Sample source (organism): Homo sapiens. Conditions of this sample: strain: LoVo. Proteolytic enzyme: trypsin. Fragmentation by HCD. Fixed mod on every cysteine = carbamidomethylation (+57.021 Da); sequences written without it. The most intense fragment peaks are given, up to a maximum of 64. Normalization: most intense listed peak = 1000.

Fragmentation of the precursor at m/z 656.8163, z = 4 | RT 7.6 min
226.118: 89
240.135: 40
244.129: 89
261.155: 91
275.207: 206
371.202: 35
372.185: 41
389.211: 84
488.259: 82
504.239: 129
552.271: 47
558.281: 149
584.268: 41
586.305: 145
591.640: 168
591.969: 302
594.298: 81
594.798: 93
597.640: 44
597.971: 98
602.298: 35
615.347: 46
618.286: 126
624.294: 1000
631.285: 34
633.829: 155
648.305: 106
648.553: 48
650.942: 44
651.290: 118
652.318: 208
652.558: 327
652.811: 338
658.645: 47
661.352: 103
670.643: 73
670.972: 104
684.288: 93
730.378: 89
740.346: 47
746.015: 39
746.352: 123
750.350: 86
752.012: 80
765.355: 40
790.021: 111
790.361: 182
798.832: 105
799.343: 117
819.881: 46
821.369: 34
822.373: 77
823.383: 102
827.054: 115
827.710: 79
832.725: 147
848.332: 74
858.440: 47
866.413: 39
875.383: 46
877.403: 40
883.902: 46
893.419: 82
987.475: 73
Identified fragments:
- y2 +NK, 261.155
- y3 +Q, 389.211
- y4 +D, 504.239
- y6 +NF, 765.355
- y7 +G, 822.373
- y8 +A, 893.419
- y15(2+), 883.902
- y17(3+) +DK, 670.643
- y20(3+) +DKD, 790.021
- y21(3+) +K, 832.725
- b5, 615.347
- b6 +D, 730.378
- b6(3+), 244.129
- b14(2+), 866.413
- b17(2+) +AGN, 987.475
- b17(3+), 658.645
- b19(3+) +FD, 746.015
- y3-18, 371.202
- y3-17, 372.185
- y11-18(2+), 624.294
- y15-17(2+), 875.383
- parent-18(4+), 652.318
- parent-17(4+), 652.558
- parent-17(4+) iso1, 652.811
- y17(3+) iso1, 670.972
- y20(3+) iso1, 790.361
Interpretation: KKDKDDKEDEKEKDAGNFDQNK
Posterior probability: 99%
Runners-up: none
Precursor mass error: -0.0 ppm; Backbone bonds with an ion: 12 of 21; Species: Homo sapiens; Order not shown by the fragments: D3-D5, E8-D14, N21-K22